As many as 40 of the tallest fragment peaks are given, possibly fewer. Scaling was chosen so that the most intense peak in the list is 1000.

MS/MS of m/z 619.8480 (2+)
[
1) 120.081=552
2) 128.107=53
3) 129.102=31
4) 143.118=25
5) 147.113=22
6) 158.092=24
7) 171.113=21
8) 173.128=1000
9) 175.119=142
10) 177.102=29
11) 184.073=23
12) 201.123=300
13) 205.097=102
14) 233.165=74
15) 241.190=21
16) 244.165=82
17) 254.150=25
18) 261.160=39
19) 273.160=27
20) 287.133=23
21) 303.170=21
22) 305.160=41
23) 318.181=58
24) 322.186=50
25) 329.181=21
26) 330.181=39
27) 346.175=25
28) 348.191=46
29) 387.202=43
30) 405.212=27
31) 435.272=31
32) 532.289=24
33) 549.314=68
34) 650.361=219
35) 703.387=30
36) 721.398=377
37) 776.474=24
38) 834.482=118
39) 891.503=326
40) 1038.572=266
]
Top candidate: SIFGLATNLFR [secure]
Elemental formula: C58H91N15O15
Error: -0.4 ppm
Cleavages seen: 9 of 10
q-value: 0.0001
Protein match: RanBD1 domain-containing protein (NCU06644, Q1K6W4)
Location: 10-20
Protein's organism: Neurospora crassa
Order not fixed by the main ion series: S1-I2
Ions assigned: Imm-F at 120.081; int. GL-CO at 143.118; y_1-NH3 at 158.092; int. GL at 171.113; a_2 at 173.128; y_1 at 175.119; int. FG-CO at 177.102; b_2 at 201.123; int. FG at 205.097; int. IF-CO at 233.165; int. IF at 261.160; int. ATN at 287.133; y_2-NH3 at 305.160; int. IFG at 318.181; y_2 at 322.186; int. TNL at 329.181; b_3-H2O at 330.181; b_3 at 348.191; b_4-H2O at 387.202; b_4 at 405.212; y_3 at 435.272; y_4-NH3 at 532.289; y_4 at 549.314; y_5 at 650.361; y_6-H2O at 703.387; y_6 at 721.398; y_7 at 834.482; y_8 at 891.503; y_9 at 1038.572

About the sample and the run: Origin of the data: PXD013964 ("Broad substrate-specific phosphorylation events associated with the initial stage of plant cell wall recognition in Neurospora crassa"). Sample species: Neurospora crassa. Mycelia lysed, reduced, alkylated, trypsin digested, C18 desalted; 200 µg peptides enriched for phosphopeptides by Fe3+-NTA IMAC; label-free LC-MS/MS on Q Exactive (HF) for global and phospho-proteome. The sample: strain: FGSC 2489; genotype: wild type; medium: Vogel's salts, pre-grown on 2% sucrose; treatment: glucomannodextrins; dose: 2 mM; time: 2 minute. The proteins were cleaved with trypsin.